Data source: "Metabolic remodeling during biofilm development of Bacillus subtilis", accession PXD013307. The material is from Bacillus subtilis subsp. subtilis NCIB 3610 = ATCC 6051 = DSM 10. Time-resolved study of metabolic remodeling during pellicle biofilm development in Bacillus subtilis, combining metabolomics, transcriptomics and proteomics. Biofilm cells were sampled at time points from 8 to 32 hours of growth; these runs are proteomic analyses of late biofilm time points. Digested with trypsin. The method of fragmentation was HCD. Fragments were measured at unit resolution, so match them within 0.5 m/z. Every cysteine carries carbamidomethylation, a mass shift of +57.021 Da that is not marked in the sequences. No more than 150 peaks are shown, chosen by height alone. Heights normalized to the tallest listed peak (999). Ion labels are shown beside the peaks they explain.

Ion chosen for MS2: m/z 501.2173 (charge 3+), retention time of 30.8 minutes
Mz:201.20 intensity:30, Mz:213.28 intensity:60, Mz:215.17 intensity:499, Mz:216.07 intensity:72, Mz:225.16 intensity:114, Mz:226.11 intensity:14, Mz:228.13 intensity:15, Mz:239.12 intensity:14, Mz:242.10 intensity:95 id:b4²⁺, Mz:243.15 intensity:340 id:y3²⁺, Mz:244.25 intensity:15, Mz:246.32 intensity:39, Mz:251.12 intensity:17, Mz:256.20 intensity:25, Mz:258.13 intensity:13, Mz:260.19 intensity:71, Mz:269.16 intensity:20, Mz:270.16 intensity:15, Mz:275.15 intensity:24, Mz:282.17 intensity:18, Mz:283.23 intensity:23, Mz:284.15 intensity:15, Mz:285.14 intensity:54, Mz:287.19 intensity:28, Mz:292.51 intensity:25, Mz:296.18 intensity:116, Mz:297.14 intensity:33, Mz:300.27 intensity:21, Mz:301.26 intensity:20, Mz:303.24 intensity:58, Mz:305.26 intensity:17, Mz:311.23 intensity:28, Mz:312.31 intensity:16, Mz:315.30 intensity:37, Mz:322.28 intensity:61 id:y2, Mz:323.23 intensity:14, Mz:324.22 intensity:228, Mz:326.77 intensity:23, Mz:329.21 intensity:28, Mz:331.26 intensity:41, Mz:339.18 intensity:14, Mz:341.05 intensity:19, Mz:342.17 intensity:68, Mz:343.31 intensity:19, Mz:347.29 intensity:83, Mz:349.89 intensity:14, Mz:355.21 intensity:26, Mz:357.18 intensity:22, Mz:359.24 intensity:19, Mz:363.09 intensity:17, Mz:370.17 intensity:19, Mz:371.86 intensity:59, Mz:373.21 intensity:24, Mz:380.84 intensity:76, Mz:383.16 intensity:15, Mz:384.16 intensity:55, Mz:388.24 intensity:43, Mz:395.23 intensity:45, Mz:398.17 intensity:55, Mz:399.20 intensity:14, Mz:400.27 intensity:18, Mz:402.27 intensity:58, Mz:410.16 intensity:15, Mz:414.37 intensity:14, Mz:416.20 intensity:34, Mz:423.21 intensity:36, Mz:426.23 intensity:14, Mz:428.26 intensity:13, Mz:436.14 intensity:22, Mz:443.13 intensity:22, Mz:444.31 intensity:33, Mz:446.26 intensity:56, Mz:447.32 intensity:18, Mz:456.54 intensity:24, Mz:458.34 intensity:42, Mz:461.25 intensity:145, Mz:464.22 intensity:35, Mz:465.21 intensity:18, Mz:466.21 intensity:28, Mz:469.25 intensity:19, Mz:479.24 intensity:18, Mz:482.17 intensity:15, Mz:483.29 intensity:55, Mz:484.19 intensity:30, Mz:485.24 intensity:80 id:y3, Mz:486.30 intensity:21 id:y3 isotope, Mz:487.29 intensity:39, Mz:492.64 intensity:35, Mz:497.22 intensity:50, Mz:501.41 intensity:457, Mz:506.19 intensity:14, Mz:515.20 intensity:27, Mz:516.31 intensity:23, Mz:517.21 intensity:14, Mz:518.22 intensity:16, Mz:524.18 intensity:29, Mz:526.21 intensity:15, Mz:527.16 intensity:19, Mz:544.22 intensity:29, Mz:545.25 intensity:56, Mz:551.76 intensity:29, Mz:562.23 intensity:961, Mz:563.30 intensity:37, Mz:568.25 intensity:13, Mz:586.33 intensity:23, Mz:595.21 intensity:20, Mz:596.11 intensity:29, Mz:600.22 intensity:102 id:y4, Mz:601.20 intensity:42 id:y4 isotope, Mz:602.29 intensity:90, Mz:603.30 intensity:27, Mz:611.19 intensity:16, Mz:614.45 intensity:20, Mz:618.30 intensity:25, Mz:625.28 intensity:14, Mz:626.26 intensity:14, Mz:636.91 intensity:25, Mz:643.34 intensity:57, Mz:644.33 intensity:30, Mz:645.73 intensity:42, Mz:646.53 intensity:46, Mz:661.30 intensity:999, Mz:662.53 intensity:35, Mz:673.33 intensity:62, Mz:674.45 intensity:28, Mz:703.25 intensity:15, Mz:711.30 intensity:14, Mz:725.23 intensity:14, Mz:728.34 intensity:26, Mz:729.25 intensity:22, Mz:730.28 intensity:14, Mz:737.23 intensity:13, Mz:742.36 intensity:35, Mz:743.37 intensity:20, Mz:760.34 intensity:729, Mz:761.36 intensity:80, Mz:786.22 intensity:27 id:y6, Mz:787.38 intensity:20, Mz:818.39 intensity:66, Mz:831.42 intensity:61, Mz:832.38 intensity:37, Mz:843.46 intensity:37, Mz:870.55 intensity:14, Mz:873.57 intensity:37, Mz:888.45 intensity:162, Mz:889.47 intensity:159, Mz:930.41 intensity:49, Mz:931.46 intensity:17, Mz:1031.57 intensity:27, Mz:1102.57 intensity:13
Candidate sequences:
1. ENHTFSGEDYFR [highly likely, 90%]
Molecular formula: C66H88N18O23; Theoretical neutral mass: 1500.6270 Da; Taxon: Bacillus subtilis